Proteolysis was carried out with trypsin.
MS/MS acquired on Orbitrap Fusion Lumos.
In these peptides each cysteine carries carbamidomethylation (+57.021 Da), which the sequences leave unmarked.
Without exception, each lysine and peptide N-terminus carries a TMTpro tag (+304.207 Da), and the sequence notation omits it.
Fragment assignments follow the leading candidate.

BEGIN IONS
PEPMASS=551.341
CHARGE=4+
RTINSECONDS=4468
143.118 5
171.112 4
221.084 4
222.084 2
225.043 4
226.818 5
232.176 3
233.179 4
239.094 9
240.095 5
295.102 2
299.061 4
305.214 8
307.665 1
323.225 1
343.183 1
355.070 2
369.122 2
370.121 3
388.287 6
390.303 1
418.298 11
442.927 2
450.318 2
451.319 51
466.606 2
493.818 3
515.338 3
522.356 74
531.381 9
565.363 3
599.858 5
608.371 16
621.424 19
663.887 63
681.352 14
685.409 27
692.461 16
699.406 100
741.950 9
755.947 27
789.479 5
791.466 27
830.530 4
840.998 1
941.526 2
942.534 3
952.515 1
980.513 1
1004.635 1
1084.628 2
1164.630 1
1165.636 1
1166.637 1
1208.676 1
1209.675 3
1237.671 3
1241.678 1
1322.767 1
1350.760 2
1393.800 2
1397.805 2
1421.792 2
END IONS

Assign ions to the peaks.
451.319 is y1 +K, 522.356 is y2 +A, 621.424 is y3 +V, 692.461 is y4 +A, 1004.635 is y7 +QAI, 418.298 is b1 +L, 531.381 is b2 +L, 830.530 is b5 +AID, 493.818 is b6²⁺ +R, 599.858 is b8²⁺ +DP, 663.887 is b9²⁺ +Q, 1397.805 is b10 +A, 699.406 is b10²⁺, 755.947 is b11²⁺ +I, 791.466 is b12²⁺ +A, 840.998 is b13²⁺ +V, 1084.628 is b7-NH3, 390.303 is a1, 143.118 is int(AV-CO), 171.112 is int(AV), 305.214 is tag ion

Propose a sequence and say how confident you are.
LLAIDRDPQAIAVAK - 0.99

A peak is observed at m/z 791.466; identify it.
The signal at m/z 791.466 is annotated b12²⁺: the first 12 residues (LLAIDRDPQAIA), charge 2+.

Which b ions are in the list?
b1, b2, b5, b6, b8, b9, b10, b11, b12 and b13.

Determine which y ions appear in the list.
y1, y2, y3, y4 and y7.

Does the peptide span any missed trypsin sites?
The number of missed sites is 1: after R6.